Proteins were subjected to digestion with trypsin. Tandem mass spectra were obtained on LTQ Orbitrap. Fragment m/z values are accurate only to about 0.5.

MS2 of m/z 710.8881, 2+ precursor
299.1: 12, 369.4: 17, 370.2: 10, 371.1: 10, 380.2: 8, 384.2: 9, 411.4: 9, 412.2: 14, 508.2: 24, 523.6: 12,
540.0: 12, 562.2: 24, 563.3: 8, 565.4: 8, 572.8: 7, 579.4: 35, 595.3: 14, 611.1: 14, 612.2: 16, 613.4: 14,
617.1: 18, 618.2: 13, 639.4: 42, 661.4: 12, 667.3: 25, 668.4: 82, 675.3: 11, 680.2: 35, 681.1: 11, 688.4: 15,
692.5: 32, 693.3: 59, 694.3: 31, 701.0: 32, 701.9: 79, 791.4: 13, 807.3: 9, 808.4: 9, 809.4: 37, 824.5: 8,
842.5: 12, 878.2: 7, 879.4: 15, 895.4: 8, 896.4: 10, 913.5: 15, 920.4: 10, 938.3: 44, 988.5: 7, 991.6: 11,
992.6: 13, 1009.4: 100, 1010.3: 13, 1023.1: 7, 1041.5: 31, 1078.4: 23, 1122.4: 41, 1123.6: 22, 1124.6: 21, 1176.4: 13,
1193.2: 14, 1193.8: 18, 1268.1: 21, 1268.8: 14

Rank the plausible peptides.
VQALAEETAQNLK[+6.0201]
Certainty: 99%

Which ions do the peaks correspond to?
1009.4 [y9] | 701.9 [prec-18^2] | 938.3 [y8] | 1122.4 [y10] | 809.4 [y7] | 680.2 [y6] | 579.4 [y5] | 1041.5 [b10] | 508.2 [y4] | 562.2 [y5-17 or y10^2] | 1123.6 [y10 M+1] | 1193.8 [y11] | 612.2 [b6] | 913.5 [b9] | 595.3 [b6-17] | 412.2 [b4] | 1010.3 [y9 M+1] | 791.4 [y7-18] | 299.1 [b3] | 842.5 [b8] | 661.4 [y12^2] | 681.1 [y6 M+1] | 920.4 [y8-18] | 896.4 [b9-17] | 384.2 [a4] | 380.2 [y3] | 824.5 [b8-18] | 895.4 [b9-18]

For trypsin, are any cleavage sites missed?
Zero.

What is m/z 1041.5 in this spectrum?
Assignment for m/z 1041.5: b10, i.e. the first 10 residues (VQALAEETAQ), charge 1+.

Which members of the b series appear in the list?
b3, b4, b6, b8, b9 and b10.

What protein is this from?
Exocyst complex component 8 (Exoc8, Q6PGF7), residues 44 to 56.